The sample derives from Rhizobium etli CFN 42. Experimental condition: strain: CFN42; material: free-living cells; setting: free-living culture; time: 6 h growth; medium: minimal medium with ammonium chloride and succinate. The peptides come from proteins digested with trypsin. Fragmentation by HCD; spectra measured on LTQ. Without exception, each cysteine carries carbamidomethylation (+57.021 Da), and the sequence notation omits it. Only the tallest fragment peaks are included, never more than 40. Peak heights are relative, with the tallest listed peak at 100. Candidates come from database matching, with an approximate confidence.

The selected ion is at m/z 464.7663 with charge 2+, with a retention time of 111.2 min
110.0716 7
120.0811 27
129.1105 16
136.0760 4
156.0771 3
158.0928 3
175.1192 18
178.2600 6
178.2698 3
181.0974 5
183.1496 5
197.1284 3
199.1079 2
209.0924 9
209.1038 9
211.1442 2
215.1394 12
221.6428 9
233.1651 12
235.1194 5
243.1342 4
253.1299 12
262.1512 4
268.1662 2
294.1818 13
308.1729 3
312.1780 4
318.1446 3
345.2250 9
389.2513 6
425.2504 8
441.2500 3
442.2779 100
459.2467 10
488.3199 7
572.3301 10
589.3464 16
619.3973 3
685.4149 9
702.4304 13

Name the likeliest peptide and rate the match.
1. EPLFPGIR (confidence 99%)

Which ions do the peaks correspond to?
imm. F at 120.0811, y1-NH3 at 158.0928, y1 at 175.1192, internal PL-CO at 183.1496, a2 at 199.1079, b2-H2O at 209.0924, internal PL at 211.1442, y4^2 at 221.6428, internal PGI at 268.1662, y3 at 345.2250, y4-NH3 at 425.2504, y4 at 442.2779, y5 at 589.3464, y6 at 702.4304

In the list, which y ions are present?
y1, y3, y4, y5 and y6.

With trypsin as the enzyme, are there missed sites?
No, none.

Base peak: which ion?
The ion observed at m/z 442.2779 is y4. It represents the last 4 residues (PGIR), charge 1+.